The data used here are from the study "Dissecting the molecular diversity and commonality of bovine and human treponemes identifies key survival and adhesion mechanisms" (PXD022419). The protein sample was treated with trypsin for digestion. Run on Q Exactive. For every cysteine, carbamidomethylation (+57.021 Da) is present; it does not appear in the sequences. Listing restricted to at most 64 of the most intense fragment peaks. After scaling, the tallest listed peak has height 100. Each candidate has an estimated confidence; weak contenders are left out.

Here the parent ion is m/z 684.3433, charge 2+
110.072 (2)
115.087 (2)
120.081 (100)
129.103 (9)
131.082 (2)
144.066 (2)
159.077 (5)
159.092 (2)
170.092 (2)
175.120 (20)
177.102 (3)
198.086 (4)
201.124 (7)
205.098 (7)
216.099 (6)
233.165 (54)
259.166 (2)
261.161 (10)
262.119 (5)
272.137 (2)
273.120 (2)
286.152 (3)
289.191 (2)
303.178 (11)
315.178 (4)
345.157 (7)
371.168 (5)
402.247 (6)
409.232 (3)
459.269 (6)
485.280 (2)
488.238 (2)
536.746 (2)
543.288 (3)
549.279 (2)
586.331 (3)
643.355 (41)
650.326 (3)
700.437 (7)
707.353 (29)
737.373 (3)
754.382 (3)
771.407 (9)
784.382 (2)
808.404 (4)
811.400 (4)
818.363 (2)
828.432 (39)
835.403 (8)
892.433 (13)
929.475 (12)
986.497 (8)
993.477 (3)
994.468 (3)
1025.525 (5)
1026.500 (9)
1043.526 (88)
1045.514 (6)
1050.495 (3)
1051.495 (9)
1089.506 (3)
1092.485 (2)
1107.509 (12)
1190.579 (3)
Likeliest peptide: LFGGTGQGTM(+15.99)VQR
Chance of being right: 99%
Not ruled out: none in contention
Modified residues: oxidation on M10; Chemical formula: C57H94N18O19S; Calculated mass: 1366.6663 Da; Error: +4.2 ppm; Intensity explained: 81%; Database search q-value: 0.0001; From protein: Flagellar motor switch protein FliM (HMPREF9195_01568, A0AA87NQV9); Protein positions: 131-143; Residues the ladder does not order: L1-F2
Peak annotations: 120.081 imm(F), 131.082 GT-CO internal, 159.077 GT internal, 175.120 y1, 177.102 FG-CO internal, 198.086 GGT-H2O internal, 205.098 FG internal, 216.099 GGT internal, 233.165 a2, 261.161 b2, 262.119 FGG internal, 273.120 GGTG internal, 286.152 y2-NH3, 303.178 y2, 402.247 y3, 485.280 y4-CH4SO, 488.238 y9-H2O++, 549.279 y4, 586.331 y5-CH4SO, 643.355 y6-CH4SO, 650.326 y5, 707.353 y6, 771.407 y7-CH4SO, 828.432 y8-CH4SO, 835.403 y7, 892.433 y8, 929.475 y9-CH4SO, 986.497 y10-CH4SO, 993.477 y9, 1043.526 y11-CH4SO, 1050.495 y10, 1089.506 y11-H2O, 1107.509 y11